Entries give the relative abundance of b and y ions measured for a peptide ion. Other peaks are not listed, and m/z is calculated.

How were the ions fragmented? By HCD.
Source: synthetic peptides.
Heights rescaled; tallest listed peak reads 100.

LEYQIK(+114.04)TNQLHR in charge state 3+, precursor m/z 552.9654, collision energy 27
175.119	8	y1
243.134	36	b2
312.178	9	y2
334.185	1	y5 2+
384.709	3	y6 2+
406.197	3	b3
425.262	7	y3
495.766	1	b7 2+
505.778	16	y7 2+
534.256	4	b4
552.788	13	b8 2+
562.320	25	y8 2+
626.349	13	y9 2+
647.340	4	b5
667.363	9	y5
707.881	100	y10 2+
768.411	19	y6
772.402	34	y11 2+
990.525	1	b7
1010.549	10	y7
1123.633	8	y8

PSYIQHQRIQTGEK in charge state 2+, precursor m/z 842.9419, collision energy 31
147.113	10	y1
185.092	20	b2
333.177	30	y3
348.155	70	b3
434.225	50	y4
461.239	30	b4
562.283	20	y5
589.298	20	b5
612.826	20	y10 2+
626.333	20	b10 2+
669.368	30	y11 2+
675.367	20	y6
676.857	20	b11 2+
705.368	20	b12 2+
726.357	30	b6
750.900	60	y12 2+
769.889	100	b13 2+
794.416	50	y13 2+
831.468	40	y7
854.416	20	b7
959.527	50	y8
1010.517	20	b8
1096.586	100	y9
1123.601	10	b9
1224.644	80	y10
1251.659	40	b10
1337.728	20	y11

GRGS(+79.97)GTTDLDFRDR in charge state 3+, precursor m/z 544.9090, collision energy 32
175.119	18	y1
214.130	2	b2
290.146	3	y2
297.161	100	y4 2+
354.675	2	y5 2+
411.217	49	y6 2+
438.150	2	b4
468.730	1	y7 2+
519.254	4	y8 2+
569.778	1	y9 2+
593.315	2	y4
598.289	10	y10 2+
708.342	1	y5
729.804	3	b13 2+
812.293	7	b8
1040.404	6	b10

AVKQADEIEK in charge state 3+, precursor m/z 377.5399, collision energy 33
147.113	100	y1
171.113	22	b2
276.155	25	y2
389.239	15	y3
427.266	19	b4
480.753	13	y8 2+
518.282	19	y4
633.309	19	y5
704.346	16	y6
832.405	15	y7

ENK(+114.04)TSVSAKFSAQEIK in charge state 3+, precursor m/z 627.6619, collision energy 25
147.113	16	y1
244.093	6	b2
260.197	24	y2
411.721	6	y7 2+
475.769	11	y8 2+
486.231	14	b3
511.287	8	y9 2+
517.298	4	y4
530.275	3	b9 2+
554.803	27	y10 2+
604.338	15	y11 2+
647.854	45	y12 2+
675.367	31	y6
698.378	100	y13 2+
746.873	6	b13 2+
811.394	14	b14 2+
819.446	52	y14 2+
822.436	57	y7
860.411	4	b7
867.936	5	b15 2+
876.468	10	y15 2+
931.448	5	b8
950.531	10	y8
1021.568	7	y9
1108.600	7	y10

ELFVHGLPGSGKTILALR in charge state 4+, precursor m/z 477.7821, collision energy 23
175.119	1	y1
243.134	2	b2
288.203	2	y2
359.240	9	y3
371.564	80	y11 3+
436.290	1	y8 2+
472.324	8	y4
473.953	9	y14 3+
479.806	7	y9 2+
506.975	8	y15 3+
508.317	22	y10 2+
555.998	28	y16 3+
556.843	100	y11 2+
585.408	3	y5
593.693	3	y17 3+
641.896	3	y13 2+
686.456	5	y6
796.435	1	b7

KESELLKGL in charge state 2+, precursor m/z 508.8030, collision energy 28
132.102	7	y1
189.123	42	y2
258.145	10	b2
317.218	59	y3
345.177	3	b3
414.745	3	b7 2+
430.302	15	y4
443.256	37	b8 2+
474.219	8	b4
543.386	10	y5
587.304	25	b5
700.388	100	b6
759.461	49	y7
828.483	31	b7
885.504	3	b8
888.504	44	y8

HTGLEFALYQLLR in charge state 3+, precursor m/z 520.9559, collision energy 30
175.119	15	y1
239.114	6	b2
265.176	2	y4 2+
269.635	1	b5 2+
288.203	15	y2
296.135	2	b3
343.169	6	b6 2+
346.708	14	y5 2+
378.687	11	b7 2+
401.287	33	y3
403.250	4	y6 2+
409.219	9	b4
435.229	2	b8 2+
516.761	1	b9 2+
529.346	65	y4
538.262	45	b5
685.330	45	b6
692.409	100	y5
756.367	58	b7
805.493	34	y6
869.452	24	b8
876.530	9	y7
1023.599	2	y8
1032.515	2	b9
1160.573	2	b10

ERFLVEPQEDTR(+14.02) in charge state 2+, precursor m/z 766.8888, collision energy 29
189.135	3	y1
286.151	3	b2
290.182	100	y2
405.209	2	y3
645.372	2	b5
702.367	28	y11 2+
759.363	18	y6
774.414	16	b6
888.406	3	y7
987.474	3	y8
1128.568	3	b9
1243.595	74	b10
1247.627	4	y10
1344.643	2	b11

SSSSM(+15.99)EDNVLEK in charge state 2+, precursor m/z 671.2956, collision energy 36
147.113	61	y1
175.071	58	b2
276.155	65	y2
389.239	78	y3
488.308	18	y4
497.232	14	y8 2+
540.747	8	y9 2+
602.351	43	y5
717.378	65	y6
846.420	100	y7
993.456	38	y8
1080.488	23	y9
1167.520	13	y10

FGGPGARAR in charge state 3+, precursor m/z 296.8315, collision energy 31
175.119	10	y1
205.097	4	b2
237.151	1	y4 2+
246.156	4	y2
265.662	5	y5 2+
314.188	23	y6 2+
342.699	25	y7 2+
371.209	100	y8 2+
530.316	4	y5